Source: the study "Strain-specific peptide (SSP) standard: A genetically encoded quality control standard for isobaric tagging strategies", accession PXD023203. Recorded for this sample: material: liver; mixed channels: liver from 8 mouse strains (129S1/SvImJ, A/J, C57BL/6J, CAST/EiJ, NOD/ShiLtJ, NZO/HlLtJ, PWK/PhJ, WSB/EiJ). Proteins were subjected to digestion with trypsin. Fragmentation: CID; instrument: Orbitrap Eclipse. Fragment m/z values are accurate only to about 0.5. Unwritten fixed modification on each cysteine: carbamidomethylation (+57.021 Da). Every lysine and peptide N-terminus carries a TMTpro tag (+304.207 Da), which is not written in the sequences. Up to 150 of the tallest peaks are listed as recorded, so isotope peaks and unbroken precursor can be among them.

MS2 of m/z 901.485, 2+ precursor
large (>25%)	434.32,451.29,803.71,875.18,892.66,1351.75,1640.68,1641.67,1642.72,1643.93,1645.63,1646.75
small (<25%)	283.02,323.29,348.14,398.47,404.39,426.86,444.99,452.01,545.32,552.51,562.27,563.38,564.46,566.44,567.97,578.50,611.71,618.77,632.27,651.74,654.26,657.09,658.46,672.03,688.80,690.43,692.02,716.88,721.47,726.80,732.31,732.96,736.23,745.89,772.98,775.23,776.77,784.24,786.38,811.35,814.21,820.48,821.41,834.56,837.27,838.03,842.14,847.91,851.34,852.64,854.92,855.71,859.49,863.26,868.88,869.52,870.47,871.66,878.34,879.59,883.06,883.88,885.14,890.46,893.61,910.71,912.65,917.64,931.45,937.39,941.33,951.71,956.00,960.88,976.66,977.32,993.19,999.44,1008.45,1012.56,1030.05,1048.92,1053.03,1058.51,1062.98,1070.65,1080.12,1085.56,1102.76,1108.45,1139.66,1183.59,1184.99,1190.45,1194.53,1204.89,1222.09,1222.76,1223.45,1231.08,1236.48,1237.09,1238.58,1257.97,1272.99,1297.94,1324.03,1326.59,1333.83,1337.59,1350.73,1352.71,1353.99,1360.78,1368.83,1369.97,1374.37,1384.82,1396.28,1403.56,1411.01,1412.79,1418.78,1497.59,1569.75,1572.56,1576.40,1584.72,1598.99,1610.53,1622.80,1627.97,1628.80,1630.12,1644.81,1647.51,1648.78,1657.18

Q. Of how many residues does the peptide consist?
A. 11 residues long.

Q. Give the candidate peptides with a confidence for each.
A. EQGIASSMQDK (0.99)

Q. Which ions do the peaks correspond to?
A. b10 = 1351.75, y1 = 451.29, b5 = 803.71, b1 = 434.32, precursor-H2O^2+ = 892.66, y6 = 999.44, y10 = 1368.83, b4 = 732.31, y7 = 1070.65, b9 = 1236.48, y2 = 566.44, y5 = 912.65, y8 = 1183.59, b2-NH3 = 545.32, b10-H2O = 1333.83, b2 = 562.27, y9-H2O = 1222.76, y10 13C = 1369.97, y10-H2O = 1350.73, b6 = 890.46, b10 13C = 1352.71

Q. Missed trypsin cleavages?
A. There are none.